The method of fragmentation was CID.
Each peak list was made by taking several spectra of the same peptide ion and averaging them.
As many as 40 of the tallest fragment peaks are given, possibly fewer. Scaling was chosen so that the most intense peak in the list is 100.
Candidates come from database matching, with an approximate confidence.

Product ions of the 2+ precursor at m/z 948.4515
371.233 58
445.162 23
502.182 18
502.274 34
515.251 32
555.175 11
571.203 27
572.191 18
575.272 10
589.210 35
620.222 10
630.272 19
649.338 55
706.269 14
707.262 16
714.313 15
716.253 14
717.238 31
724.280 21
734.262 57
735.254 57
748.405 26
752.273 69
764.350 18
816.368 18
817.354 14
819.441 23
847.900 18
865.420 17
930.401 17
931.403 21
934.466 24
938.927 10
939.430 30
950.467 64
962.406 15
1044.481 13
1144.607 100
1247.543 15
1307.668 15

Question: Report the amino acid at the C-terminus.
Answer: R = arginine.

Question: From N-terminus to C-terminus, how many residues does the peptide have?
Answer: Peptide length = 17 residues.

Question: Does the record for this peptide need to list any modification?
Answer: No.

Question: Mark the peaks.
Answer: 371.233: y3, 502.274: y4, 649.338: y5, 748.405: y6, 819.441: y7, 934.466: y8, 1144.607: y10, 1307.668: y11, 847.900: y15++, 445.162: b4, 502.182: b5, 589.210: b6, 752.273: b7, 962.406: b9, 1247.543: b12, 571.203: b6-H2O, 572.191: b6-NH3, 734.262: b7-H2O, 735.254: b7-NH3, 724.280: a7, 939.430: precursor-H2O++

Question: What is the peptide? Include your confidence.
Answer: NSQDGSYPIDAVFMPVR, 99%

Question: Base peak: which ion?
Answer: The peak at m/z 1144.607 comes from y10, that is, the last 10 residues (PIDAVFMPVR), charge 1+.

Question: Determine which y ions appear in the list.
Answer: y3, y4, y5, y6, y7, y8, y10, y11 and y15.

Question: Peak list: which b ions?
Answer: b4, b5, b6, b7, b9 and b12.

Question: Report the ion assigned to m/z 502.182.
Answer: That peak, m/z 502.182, is b5: the first 5 residues (NSQDG), charge 1+.